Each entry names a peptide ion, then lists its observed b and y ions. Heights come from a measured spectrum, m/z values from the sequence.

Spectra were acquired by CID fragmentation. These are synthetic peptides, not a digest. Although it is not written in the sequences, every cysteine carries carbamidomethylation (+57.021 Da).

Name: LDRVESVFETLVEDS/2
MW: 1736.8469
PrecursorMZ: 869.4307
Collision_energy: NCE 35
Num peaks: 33
350.119 12 y3
385.219 5 b3
400.219 1 b7²⁺
449.188 16 y4
473.753 1 b8²⁺
484.288 5 b4
538.275 2 b9²⁺
562.272 16 y5
588.798 13 b10²⁺
613.330 30 b5
645.340 34 b11²⁺
663.320 22 y6
694.875 34 b12²⁺
700.362 16 b6
755.375 2 y13²⁺
759.396 40 b13²⁺
792.362 18 y7
799.431 100 b7
812.889 6 y14²⁺
816.909 49 b14²⁺
939.431 46 y8
946.499 44 b8
1038.499 6 y9
1075.542 55 b9
1125.531 7 y10
1176.589 45 b10
1254.574 3 y11
1289.674 74 b11
1353.642 2 y12
1388.742 81 b12
1509.743 1 y13
1517.785 5 b13
1632.812 1 b14

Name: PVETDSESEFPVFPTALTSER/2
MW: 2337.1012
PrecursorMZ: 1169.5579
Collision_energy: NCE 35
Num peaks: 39
326.171 1 b3
391.194 1 y3
427.219 1 b4
492.241 4 y4
542.246 8 b5
605.325 4 y5
609.330 1 y11²⁺
629.278 2 b6
676.362 3 y6
747.385 1 y13²⁺
758.320 6 b7
777.410 2 y7
845.352 3 b8
855.423 1 y15²⁺
874.463 64 y8
898.939 1 y16²⁺
956.452 7 y17²⁺
974.395 11 b9
1006.976 1 y18²⁺
1021.531 35 y9
1071.497 1 y19²⁺
1120.600 3 y10
1121.031 3 y20²⁺
1121.463 34 b10
1217.652 100 y11
1218.516 85 b11
1317.584 14 b12
1364.721 28 y12
1464.653 19 b13
1493.763 5 y13
1561.706 1 b14
1580.796 9 y14
1662.753 1 b15
1709.838 2 y15
1733.791 1 b16
1796.870 3 y16
1846.875 1 b17
1911.897 1 y17
1947.922 1 b18

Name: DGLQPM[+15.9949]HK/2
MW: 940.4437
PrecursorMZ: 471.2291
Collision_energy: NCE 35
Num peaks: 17
147.113 2 y1
173.056 2 b2
284.172 5 y2
286.140 27 b3
328.663 6 y5²⁺
385.205 10 y6²⁺
398.176 1 b7²⁺
413.716 89 y7²⁺
414.198 89 b4
431.207 3 y3
511.251 3 b5
528.260 100 y4
656.318 19 y5
658.286 4 b6
769.403 1 y6
795.345 5 b7
826.424 1 y7

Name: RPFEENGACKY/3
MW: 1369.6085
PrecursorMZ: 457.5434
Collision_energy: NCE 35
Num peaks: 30
182.081 42 y1
201.118 1 b3²⁺
235.607 6 y3²⁺
254.161 71 b2
265.640 7 b4²⁺
271.126 13 y4²⁺
299.636 19 y5²⁺
310.176 24 y2
330.161 35 b5²⁺
356.658 38 y6²⁺
387.182 57 b6²⁺
401.230 11 b3
415.693 45 b7²⁺
421.179 9 y7²⁺
451.212 62 b8²⁺
470.207 100 y3
485.700 2 y8²⁺
530.272 30 b4
531.227 23 b9²⁺
541.244 37 y4
559.235 31 y9²⁺
595.275 97 b10²⁺
598.265 43 y5
659.315 23 b5
712.308 9 y6
773.358 6 b6
830.379 4 b7
841.351 1 y7
901.416 1 b8
1061.447 2 b9

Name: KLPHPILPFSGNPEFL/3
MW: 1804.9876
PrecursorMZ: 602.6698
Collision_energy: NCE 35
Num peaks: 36
170.123 1 b3²⁺
238.653 1 b4²⁺
242.186 1 b2
279.170 11 y2
287.179 1 b5²⁺
339.239 1 b3
343.721 1 b6²⁺
400.263 3 b7²⁺
408.213 1 y3
448.789 1 b8²⁺
476.298 1 b4
505.266 12 y4
522.324 4 b9²⁺
565.840 3 b10²⁺
573.351 1 b5
594.350 1 b11²⁺
619.309 1 y5
651.372 23 b12²⁺
676.330 1 y6
686.435 1 b6
699.898 1 b13²⁺
734.385 1 y13²⁺
763.362 1 y7
764.420 100 b14²⁺
782.912 1 y14²⁺
799.519 1 b7
837.954 64 b15²⁺
839.454 23 y15²⁺
896.572 1 b8
910.430 1 y8
1007.483 2 y9
1043.640 1 b9
1120.567 1 y10
1187.693 1 b11
1301.736 1 b12
1330.704 1 y12

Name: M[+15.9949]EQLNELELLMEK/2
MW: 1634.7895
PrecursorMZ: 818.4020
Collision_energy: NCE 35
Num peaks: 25
276.155 12 y2
277.085 7 b2
405.144 30 b3
407.196 50 y3
438.249 2 y7²⁺
518.228 32 b4
520.280 41 y4
616.334 9 y10²⁺
632.271 20 b5
633.364 58 y5
680.363 10 y11²⁺
761.313 17 b6
762.407 56 y6
874.398 20 b7
875.491 53 y7
1003.440 25 b8
1004.533 40 y8
1116.524 23 b9
1118.576 100 y9
1229.608 52 b10
1231.660 54 y10
1359.719 36 y11
1360.649 35 b11
1488.761 13 y12
1489.691 19 b12

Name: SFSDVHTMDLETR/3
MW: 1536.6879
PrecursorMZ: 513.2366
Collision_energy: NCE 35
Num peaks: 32
175.119 1 y1
203.108 1 y3²⁺
235.108 9 b2
259.650 1 y4²⁺
276.167 2 y2
317.164 1 y5²⁺
322.140 1 b3
337.151 1 b6²⁺
387.674 1 b7²⁺
405.209 1 y3
433.208 1 y7²⁺
437.167 1 b4
453.195 1 b8²⁺
501.737 16 y8²⁺
518.293 1 y4
536.235 1 b5
551.271 8 y9²⁺
567.250 1 b10²⁺
608.785 4 y10²⁺
631.772 1 b11²⁺
633.320 1 y5
652.301 100 y11²⁺
673.294 1 b6
682.295 1 b12²⁺
725.835 2 y12²⁺
764.361 1 y6
774.342 1 b7
865.408 1 y7
905.382 1 b8
1002.467 1 y8
1020.409 1 b9
1133.493 1 b10

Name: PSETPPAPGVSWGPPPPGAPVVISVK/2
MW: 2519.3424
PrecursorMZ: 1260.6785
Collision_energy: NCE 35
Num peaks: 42
415.182 1 b4
446.297 1 y4
512.235 1 b5
545.366 1 y5
609.288 1 b6
629.382 1 y13²⁺
644.434 1 y6
680.325 8 b7
741.487 8 y7
777.378 1 b8
794.448 1 y16²⁺
812.524 3 y8
834.399 1 b9
869.545 2 y9
872.493 1 y18²⁺
921.020 8 y19²⁺
933.468 5 b10
966.598 4 y10
1005.065 1 y21²⁺
1020.500 3 b11
1053.591 100 y22²⁺
1063.651 15 y11
1160.704 10 y12
1168.636 1 y24²⁺
1206.579 8 b12
1257.757 1 y13
1263.600 1 b13
1314.778 18 y14
1360.653 3 b14
1457.706 1 b15
1500.857 6 y15
1554.759 1 b16
1587.889 12 y16
1651.812 1 b17
1686.958 1 y17
1708.833 1 b18
1743.979 1 y18
1779.870 6 b19
1841.032 18 y19
1876.923 1 b20
1912.069 1 y20
1975.991 1 b21

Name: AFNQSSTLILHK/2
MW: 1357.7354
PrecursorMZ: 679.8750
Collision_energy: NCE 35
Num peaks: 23
219.113 4 b2
284.172 16 y2
333.156 7 b3
397.256 42 y3
406.255 1 y7²⁺
449.771 2 y8²⁺
461.214 12 b4
510.340 38 y4
548.246 14 b5
570.822 100 y10²⁺
606.822 5 b11²⁺
623.424 17 y5
644.356 26 y11²⁺
724.472 20 y6
736.326 1 b7
811.504 60 y7
849.410 10 b8
898.536 99 y8
962.494 17 b9
1026.594 26 y9
1075.578 11 b10
1140.637 21 y10
1212.637 24 b11

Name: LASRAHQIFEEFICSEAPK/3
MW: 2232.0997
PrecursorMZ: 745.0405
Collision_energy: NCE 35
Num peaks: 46
214.634 1 b4²⁺
244.166 8 y2
250.153 2 b5²⁺
266.142 1 y5²⁺
272.160 6 b3
315.203 9 y3
346.158 4 y6²⁺
382.712 26 b7²⁺
428.262 5 b4
439.254 24 b8²⁺
444.245 9 y4
476.234 7 y8²⁺
499.299 13 b5
512.788 30 b9²⁺
531.277 21 y5
540.755 14 y9²⁺
577.309 40 b10²⁺
605.276 15 y10²⁺
636.358 26 b6
641.831 54 b11²⁺
678.811 30 y11²⁺
691.308 75 y6
715.365 100 b12²⁺
764.416 10 b7
771.907 25 b13²⁺
799.382 19 y13²⁺
804.392 51 y7
851.922 15 b14²⁺
867.911 41 y14²⁺
877.500 29 b8
895.438 21 b15²⁺
903.430 17 y15²⁺
951.460 63 y8
959.959 28 b16²⁺
981.481 19 y16²⁺
995.478 76 b17²⁺
1024.569 10 b9
1024.997 10 y17²⁺
1044.004 17 b18²⁺
1060.515 9 y18²⁺
1080.503 29 y9
1153.611 3 b10
1209.546 13 y10
1282.654 1 b11
1356.614 15 y11
1469.698 1 y12

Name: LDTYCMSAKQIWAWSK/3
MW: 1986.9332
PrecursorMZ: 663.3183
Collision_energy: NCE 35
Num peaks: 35
229.118 5 b2
234.145 1 y2
246.134 1 y4²⁺
330.166 2 b3
339.174 1 y5²⁺
395.716 2 y6²⁺
420.224 4 y3
459.745 2 y7²⁺
491.261 7 y4
493.229 1 b4
523.793 3 y8²⁺
559.311 5 y9²⁺
599.765 13 b10²⁺
602.827 8 y10²⁺
653.260 10 b5
656.307 3 b11²⁺
668.348 5 y11²⁺
677.341 28 y5
748.363 32 y12²⁺
749.347 10 b12²⁺
784.300 3 b6
784.865 3 b13²⁺
790.425 8 y6
829.895 22 y13²⁺
880.418 100 y14²⁺
918.483 4 y7
921.421 3 b15²⁺
937.932 30 y15²⁺
942.370 3 b8
1046.578 1 y8
1070.464 2 b9
1117.615 1 y9
1198.523 3 b10
1204.647 1 y10
1311.607 1 b11

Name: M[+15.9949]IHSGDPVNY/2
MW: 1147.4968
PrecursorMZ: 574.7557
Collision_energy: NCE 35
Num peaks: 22
182.081 7 y1
261.127 5 b2
296.124 36 y2
329.137 1 b6²⁺
377.663 2 b7²⁺
395.193 1 y3
398.186 1 b3
427.197 16 b8²⁺
444.696 1 y8²⁺
484.219 100 b9²⁺
492.245 21 y4
501.238 2 y9²⁺
542.239 16 b5
607.272 1 y5
657.266 23 b6
664.294 1 y6
751.326 1 y7
754.319 3 b7
853.387 82 b8
888.385 2 y8
967.430 14 b9
1001.469 1 y9